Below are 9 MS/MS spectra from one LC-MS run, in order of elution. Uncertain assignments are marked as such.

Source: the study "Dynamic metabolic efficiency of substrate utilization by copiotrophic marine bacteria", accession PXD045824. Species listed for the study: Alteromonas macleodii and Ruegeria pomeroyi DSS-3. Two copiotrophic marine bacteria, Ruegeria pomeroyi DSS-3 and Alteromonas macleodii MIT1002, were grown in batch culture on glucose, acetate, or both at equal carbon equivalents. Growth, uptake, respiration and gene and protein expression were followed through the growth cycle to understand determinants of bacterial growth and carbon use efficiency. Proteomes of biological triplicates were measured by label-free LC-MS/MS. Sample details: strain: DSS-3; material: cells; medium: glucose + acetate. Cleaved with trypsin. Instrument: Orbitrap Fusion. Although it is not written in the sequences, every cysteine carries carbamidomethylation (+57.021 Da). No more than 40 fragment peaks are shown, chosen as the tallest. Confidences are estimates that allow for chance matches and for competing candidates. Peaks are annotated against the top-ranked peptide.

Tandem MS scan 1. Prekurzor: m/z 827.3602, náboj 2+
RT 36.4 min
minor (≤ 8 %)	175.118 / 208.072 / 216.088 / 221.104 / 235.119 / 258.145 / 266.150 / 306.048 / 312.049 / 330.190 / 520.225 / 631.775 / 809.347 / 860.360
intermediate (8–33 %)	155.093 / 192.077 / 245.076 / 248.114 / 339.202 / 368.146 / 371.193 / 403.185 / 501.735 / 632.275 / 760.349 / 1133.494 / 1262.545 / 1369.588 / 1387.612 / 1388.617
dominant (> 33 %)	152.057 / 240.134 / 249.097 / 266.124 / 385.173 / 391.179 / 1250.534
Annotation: {"y3": 391.179, "y4": 520.225, "y10": 1250.534, "y11": 1387.612, "b2": 266.124, "b3": 403.185, "b6++": 371.193, "b8++": 501.735, "b9": 1133.494, "b10": 1262.545, "b10++": 631.775, "b12++": 760.349, "y2-H2O": 245.076, "y6-NH3++": 368.146, "y11-H2O": 1369.588, "b2-H2O": 248.114, "b2-NH3": 249.097, "b3-H2O": 385.173, "int HP": 235.119, "int EK-H2O": 240.134, "int EK": 258.145, "int PLQ": 339.202, "b10++ iso1": 632.275, "y11 iso1": 1388.617}
Assignment: HQHPLQCTMEKED as its M+1 isotope (85%)

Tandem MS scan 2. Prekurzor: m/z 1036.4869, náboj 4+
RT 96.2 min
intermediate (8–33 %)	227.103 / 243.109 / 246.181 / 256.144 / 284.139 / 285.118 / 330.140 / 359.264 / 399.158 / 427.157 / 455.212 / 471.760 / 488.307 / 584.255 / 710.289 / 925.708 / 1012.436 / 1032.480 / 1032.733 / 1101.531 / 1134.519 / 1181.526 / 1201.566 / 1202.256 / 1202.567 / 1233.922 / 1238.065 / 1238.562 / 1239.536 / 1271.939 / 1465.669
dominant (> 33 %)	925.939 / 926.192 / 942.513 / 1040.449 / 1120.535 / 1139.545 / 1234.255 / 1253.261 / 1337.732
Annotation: no ion series assigned
Assignment: no reliable match

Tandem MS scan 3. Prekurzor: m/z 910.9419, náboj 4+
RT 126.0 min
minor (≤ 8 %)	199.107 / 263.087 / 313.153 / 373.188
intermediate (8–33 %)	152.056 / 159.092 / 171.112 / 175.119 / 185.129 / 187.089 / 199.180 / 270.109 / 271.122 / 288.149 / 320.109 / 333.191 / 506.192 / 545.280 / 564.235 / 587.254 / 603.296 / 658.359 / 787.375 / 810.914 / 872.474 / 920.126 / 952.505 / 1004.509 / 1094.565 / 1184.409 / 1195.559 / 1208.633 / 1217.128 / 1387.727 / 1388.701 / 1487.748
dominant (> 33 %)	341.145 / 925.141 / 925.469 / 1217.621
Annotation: no ion series assigned
Assignment: unassigned

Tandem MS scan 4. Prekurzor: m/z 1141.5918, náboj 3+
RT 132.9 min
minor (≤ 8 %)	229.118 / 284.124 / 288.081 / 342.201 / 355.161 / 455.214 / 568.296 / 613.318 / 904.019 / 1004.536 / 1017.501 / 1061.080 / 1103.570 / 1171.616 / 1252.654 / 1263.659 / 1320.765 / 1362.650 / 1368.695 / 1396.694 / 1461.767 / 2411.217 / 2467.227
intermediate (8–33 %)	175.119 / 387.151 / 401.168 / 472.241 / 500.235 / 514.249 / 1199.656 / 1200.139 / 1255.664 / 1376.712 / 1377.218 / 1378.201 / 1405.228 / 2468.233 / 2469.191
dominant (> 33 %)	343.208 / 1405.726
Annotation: no ion series assigned
Assignment: unassigned

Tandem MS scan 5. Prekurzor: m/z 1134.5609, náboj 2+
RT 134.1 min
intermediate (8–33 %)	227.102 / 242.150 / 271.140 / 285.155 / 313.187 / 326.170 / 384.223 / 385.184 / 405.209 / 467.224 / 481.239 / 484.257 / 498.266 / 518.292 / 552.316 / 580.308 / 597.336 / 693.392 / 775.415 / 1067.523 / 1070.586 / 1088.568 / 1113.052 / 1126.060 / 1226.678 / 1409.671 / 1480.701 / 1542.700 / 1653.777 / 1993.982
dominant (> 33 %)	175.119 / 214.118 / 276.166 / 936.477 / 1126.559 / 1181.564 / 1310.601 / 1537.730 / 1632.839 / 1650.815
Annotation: no ion series assigned
Assignment: unidentified

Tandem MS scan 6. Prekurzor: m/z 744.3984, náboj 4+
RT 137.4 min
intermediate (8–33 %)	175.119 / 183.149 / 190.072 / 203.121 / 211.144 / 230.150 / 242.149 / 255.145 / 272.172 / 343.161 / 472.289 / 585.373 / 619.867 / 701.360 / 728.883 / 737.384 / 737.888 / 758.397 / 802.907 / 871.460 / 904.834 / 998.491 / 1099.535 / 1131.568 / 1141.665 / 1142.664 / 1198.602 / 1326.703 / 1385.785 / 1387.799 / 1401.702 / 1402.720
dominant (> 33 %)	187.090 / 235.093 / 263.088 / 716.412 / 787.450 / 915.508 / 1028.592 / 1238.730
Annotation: {"y1": 175.119, "y2": 272.172, "y4": 472.289, "y5": 585.373, "y6": 716.412, "y7": 787.450, "y8": 915.508, "y9": 1028.592, "y11": 1238.730, "y11++": 619.867, "y12": 1385.785, "b2": 263.088, "y2-NH3": 255.145, "a2": 235.093, "int PI-CO": 183.149, "int PI": 211.144, "int TK": 230.150, "int IQ": 242.149}
Assignment: MMVDTQVRPSDVTKFPIIQAMLTVPR as its M+1 isotope (90%)

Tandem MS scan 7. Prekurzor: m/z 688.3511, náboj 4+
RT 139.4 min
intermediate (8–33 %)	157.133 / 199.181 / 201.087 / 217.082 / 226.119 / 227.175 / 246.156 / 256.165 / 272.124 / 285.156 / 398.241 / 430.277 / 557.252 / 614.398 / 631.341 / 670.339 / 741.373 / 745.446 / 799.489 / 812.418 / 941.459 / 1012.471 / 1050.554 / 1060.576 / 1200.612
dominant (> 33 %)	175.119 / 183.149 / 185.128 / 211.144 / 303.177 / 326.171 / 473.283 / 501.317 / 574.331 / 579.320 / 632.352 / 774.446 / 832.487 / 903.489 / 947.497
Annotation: no ion series assigned
Assignment: no reliable match

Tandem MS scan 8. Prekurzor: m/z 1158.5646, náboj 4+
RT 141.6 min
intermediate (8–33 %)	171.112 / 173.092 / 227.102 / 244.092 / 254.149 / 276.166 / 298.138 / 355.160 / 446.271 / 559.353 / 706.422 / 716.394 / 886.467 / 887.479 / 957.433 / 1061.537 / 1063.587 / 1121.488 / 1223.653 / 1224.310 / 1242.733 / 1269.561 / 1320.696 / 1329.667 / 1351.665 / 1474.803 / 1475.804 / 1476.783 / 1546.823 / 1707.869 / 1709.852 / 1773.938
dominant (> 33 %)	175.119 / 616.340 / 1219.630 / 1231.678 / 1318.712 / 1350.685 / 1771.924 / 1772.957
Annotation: no ion series assigned
Assignment: unassigned

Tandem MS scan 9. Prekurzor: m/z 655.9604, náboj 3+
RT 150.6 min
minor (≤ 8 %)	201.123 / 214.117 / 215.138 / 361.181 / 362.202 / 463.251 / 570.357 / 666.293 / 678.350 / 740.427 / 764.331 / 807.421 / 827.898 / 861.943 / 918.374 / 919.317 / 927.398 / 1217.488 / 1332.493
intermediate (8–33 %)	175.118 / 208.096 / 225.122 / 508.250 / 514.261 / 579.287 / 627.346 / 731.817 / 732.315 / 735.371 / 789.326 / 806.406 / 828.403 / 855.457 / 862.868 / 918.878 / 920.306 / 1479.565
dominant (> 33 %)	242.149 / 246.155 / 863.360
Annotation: no ion series assigned
Assignment: unidentified